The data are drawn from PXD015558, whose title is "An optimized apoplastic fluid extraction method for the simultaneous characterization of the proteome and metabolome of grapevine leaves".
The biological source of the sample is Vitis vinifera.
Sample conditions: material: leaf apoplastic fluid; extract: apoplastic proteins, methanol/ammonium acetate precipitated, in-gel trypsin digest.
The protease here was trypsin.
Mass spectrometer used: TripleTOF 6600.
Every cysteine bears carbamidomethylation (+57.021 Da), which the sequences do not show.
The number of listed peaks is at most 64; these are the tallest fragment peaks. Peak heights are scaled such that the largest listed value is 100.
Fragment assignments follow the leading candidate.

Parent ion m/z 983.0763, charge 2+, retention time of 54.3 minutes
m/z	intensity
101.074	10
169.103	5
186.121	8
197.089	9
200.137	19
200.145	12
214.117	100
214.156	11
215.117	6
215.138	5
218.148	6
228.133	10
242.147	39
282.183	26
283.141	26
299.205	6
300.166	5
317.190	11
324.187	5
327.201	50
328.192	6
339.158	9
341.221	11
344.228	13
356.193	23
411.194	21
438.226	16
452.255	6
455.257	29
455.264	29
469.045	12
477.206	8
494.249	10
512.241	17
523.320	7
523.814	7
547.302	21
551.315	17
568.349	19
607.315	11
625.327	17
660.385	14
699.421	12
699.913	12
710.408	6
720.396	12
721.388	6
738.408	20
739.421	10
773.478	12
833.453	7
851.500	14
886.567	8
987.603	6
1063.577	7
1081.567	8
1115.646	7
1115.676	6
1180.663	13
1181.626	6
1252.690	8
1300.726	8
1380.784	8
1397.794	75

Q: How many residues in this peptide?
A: Its length is 18 residues.

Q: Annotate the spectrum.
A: y2 at 218.148, y5 at 547.302, y6 at 660.385, y7 at 773.478, y8 at 886.567, y9 at 987.603, y10 at 1115.676, y12 at 1300.726, y13 at 1397.794, y13^2+ at 699.421, b2 at 214.117, b3 at 327.201, b4 at 455.264, b5 at 568.349, y2-18 at 200.137, y13-17 at 1380.784, b2-17 at 197.089, b4-17 at 438.226, b5-17 at 551.315, b8-17 at 833.453, a2 at 186.121, a3 at 299.205, int. IQ-28 at 214.156, int. TL at 215.138, int. NI at 228.133, int. IQ at 242.147, int. PGQ at 283.141, int. NIQ at 356.193, int. PGQQ at 411.194, int. PGQQT at 512.241, int. PGQQTL at 625.327, b2 iso1 at 215.117, y13^2+ iso1 at 699.913

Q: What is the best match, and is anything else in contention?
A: VNIQLPGQQTLLITEVAK (prob. 0.99)

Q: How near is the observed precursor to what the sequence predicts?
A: Compared with the calculated m/z (983.0726), the error amounts to +3.8 ppm.

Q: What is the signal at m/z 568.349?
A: The peak at m/z 568.349 belongs to b5, i.e. the first 5 residues (VNIQL), charge 1+.

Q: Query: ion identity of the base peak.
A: The ion observed at m/z 214.117 is b2. It represents the first 2 residues (VN), charge 1+.

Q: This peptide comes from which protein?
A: Beta-xylosidase/alpha-L-arabinofuranosidase 2 (Xyl2_1, A0A438HJJ1), residues 513 to 530.